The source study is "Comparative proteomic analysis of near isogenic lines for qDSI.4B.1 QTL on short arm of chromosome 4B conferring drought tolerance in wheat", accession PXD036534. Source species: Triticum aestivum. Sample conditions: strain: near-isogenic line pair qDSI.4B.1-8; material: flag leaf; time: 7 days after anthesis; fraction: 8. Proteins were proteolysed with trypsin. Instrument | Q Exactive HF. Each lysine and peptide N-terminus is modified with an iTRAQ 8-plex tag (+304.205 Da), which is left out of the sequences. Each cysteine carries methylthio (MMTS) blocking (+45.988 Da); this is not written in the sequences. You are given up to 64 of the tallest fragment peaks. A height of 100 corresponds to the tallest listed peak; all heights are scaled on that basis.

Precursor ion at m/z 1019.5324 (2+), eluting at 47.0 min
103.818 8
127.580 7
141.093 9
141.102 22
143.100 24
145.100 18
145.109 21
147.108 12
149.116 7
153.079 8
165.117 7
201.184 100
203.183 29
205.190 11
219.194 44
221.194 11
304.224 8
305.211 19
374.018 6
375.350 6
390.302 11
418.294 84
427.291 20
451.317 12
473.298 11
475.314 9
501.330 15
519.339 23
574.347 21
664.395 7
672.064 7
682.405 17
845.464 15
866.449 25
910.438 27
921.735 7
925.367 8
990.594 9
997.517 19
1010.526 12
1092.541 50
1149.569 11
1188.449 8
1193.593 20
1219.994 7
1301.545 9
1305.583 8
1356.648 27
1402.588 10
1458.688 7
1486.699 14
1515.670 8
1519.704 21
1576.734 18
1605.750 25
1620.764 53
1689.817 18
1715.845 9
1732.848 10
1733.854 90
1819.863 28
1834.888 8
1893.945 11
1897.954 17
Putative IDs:
  LTYYTPEYETK with a sodium ion in place of a proton (+21.982 Da); the site is not settled [probable]
Neutral mass: 2037.050 Da
Marked peaks: 418.294 (b1); 1620.764 (y10); 1092.541 (y6); 1356.648 (y8); 866.449 (y4); 519.339 (b2); 1519.704 (y9); 1193.593 (y7); 305.211 (cleaved tag); 682.405 (b3); 845.464 (b4); 501.330 (b2-H2O); 1486.699 (b9); 451.317 (y1); 1010.526 (precursor-H2O 2+); 390.302 (a1); 664.395 (b3-H2O)